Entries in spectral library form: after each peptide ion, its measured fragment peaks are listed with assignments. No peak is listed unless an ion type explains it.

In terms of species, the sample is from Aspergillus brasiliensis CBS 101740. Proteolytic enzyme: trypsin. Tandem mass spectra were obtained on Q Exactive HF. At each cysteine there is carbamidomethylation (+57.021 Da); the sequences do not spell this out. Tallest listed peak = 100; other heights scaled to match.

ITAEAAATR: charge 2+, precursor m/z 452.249
[74.061,11] "imm(T)"
[86.097,100] "imm(L/I)"
[145.098,12] "internal TA-CO"
[173.091,14] "internal TA"
[175.119,24] "y1"
[187.144,33] "a2"
[197.129,14] "b2-H2O"
[201.087,11] "internal AE"
[215.139,25] "b2"
[268.164,8] "b3-H2O"
[418.244,11] "y4"
[489.278,32] "y5"
[618.315,18] "y6"
[689.357,53] "y7"
[790.401,18] "y8"
Match probability: 99%